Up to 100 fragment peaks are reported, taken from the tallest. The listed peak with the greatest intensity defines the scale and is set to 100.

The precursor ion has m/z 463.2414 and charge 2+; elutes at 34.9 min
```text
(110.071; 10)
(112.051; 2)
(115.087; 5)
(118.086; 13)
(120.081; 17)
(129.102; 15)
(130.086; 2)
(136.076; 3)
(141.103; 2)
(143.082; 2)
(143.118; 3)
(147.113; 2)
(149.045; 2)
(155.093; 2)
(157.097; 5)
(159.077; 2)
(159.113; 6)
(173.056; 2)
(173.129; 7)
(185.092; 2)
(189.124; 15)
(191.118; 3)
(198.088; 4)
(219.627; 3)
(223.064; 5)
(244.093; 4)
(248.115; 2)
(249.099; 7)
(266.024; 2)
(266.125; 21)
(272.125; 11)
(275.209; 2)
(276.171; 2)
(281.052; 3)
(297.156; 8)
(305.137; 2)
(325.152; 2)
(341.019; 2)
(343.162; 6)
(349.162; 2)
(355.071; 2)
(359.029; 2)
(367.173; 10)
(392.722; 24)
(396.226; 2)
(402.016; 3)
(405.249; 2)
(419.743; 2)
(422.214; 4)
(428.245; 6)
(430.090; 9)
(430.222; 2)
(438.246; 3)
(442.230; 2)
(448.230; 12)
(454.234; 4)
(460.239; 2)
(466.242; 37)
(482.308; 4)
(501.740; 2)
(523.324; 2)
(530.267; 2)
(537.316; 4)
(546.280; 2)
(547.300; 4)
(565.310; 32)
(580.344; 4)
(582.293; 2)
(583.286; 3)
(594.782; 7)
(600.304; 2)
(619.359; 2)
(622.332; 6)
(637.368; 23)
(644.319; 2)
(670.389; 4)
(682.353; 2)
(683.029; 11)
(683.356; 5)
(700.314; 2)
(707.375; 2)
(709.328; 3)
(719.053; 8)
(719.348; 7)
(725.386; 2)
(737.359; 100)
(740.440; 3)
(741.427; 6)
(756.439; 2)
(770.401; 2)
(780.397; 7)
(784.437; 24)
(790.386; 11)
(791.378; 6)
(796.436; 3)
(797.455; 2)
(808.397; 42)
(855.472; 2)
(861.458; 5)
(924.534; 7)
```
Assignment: HQTVVGDAV
Confidence: 0.99
Lower-ranked matches: none found
Elemental formula: C39H64N12O14
Monoisotopic mass: 924.4665 Da
Precursor mass error: +1.9 ppm
Bonds covered: 7 of 8
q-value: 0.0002
Protein: Signal-induced proliferation-associated 1-like protein 2 (SIPA1L2, Q9P2F8)
Species: Homo sapiens
Peak identities: 110.07 -> H immonium; 118.09 -> y1; 129.10 -> internal VG-28; 157.10 -> internal VG; 173.06 -> internal GD; 189.12 -> y2; 244.09 -> internal GDA; 248.12 -> b2-18; 249.10 -> b2-17; 266.13 -> b2; 272.13 -> internal VGD; 343.16 -> y4-18; 349.16 -> b3-18; 367.17 -> b3; 438.25 -> a4; 442.23 -> y5-18; 448.23 -> b4-18; 454.23 -> parent-18^2+; 460.24 -> y5; 466.24 -> b4; 537.32 -> a5; 547.30 -> b5-18; 565.31 -> b5; 622.33 -> b6; 719.35 -> b7-18; 737.36 -> b7; 770.40 -> y8-18; 780.40 -> a8; 790.39 -> b8-18; 808.40 -> b8
Probably co-isolated: AAFGGTFKK (2+, m/z 463.76): 143.08 -> b2; 147.11 -> y1; 275.21 -> y2; 523.32 -> y4; 580.34 -> y5; 637.37 -> y6; 784.44 -> y7; 855.47 -> y8

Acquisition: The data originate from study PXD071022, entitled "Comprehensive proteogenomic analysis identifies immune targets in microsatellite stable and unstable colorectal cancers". Derived from Homo sapiens. HLA class I immunopeptidomics of primary colorectal tumours was combined with matched RNA-seq. The aim was to find tumour-associated and aberrantly expressed tumour-specific antigens, and to test whether microsatellite-stable tumours are antigen poor compared with microsatellite-unstable ones. Each tumour gave one immunoprecipitation, injected twice. Recorded for this sample: material: primary tumor tissue (colon); clinical group: gastrointestinal stromal tumor; extract: HLA class I peptides (W6/32 immunoprecipitation). Peptides analyzed as is, no protease digest. Acquisition instrument: Orbitrap Ascend.